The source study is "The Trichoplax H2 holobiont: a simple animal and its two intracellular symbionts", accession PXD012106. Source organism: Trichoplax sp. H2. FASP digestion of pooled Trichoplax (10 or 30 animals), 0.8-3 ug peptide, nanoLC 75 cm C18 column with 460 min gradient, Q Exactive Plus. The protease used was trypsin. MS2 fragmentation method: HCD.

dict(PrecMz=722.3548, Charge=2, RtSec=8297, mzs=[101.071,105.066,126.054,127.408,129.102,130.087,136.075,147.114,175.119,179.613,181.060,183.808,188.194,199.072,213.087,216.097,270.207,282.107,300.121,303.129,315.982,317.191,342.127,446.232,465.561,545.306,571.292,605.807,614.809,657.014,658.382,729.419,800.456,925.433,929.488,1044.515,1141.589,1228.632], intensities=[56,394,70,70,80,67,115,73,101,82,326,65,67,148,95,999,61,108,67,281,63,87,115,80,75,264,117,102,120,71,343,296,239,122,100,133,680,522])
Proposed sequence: SQSPDEAALVEAAR [99%]
Molecular formula: C59H98N18O24
Theoretical neutral mass: 1442.7001 Da
Precursor error: -3.5 ppm
Cleavages seen: 11 of 13
Source protein: Phospholipid-transporting ATPase (TRIADDRAFT_23045, B3RSC3)
Precursor neutral mass: 1442.695 Da
Residues the ladder does not order: S1-Q2
What each peak is: b2 216.097 | y11 1141.589 | y12 1228.632 | y6 658.382 | y7 729.419 | b3 303.129 | y5 545.306 | y8 800.456 | b2-NH3 199.072 | y10 1044.515 | y12(2+) 614.809 | y11(2+) 571.292 | int PDE 342.127 | y12-H2O(2+) 605.807 | y1 175.119 | y9 929.488 | int PD 213.087 | y3 317.191 | y4 446.232 | Q immonium 101.071